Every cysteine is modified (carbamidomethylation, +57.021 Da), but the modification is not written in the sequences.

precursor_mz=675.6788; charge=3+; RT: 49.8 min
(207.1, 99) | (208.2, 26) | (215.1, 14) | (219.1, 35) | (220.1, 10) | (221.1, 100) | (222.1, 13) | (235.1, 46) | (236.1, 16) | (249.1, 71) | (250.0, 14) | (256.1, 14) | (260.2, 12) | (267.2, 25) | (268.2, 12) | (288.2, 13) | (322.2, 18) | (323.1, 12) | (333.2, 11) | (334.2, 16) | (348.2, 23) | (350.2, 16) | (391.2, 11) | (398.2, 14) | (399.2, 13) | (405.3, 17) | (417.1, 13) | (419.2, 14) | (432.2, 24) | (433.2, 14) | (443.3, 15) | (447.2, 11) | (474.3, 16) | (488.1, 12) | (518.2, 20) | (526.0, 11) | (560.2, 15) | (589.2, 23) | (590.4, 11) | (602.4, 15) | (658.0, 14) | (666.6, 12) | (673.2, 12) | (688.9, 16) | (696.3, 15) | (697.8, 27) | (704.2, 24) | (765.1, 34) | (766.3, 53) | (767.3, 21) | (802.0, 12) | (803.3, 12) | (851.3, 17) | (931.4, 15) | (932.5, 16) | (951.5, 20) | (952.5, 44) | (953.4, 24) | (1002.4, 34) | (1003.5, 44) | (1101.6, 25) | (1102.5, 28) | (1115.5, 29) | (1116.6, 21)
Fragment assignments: y8 at 952.5 | y12^2+ at 697.8 | y6 at 704.2 | y8 M+1 at 953.4 | y5 at 589.2 | b5 at 518.2 | y7 at 851.3 | b3 at 256.1 | b4 at 419.2 | y2 at 288.2 | y3 at 417.1 | y4 at 488.1 | y5 M+1 at 590.4
Match: LAAYVIPSEETFDTAELR
Certainty: very likely, 90%
Runners-up: none found
Mods: none; Formula: C91H141N21O31; Theoretical neutral mass: 2024.0102 Da; Intensity explained: 18%; Backbone bonds with an ion: 11 of 17; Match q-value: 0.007; Protein: Dimodular nonribosomal peptide synthase (dhbF, P45745); Protein positions: 1971-1988; Species: Bacillus subtilis; Observed mass: 2024.015 Da

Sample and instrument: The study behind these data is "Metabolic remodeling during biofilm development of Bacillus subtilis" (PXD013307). In terms of species, the sample is from Bacillus subtilis subsp. subtilis NCIB 3610 = ATCC 6051 = DSM 10. Conditions of this sample: strain: NCIB 3610; material: pellicle biofilm cells; time: 28 h. The peptides result from digestion with trypsin. Peptides were fragmented with HCD. Low-resolution MS/MS; allow 0.5 m/z on fragment masses.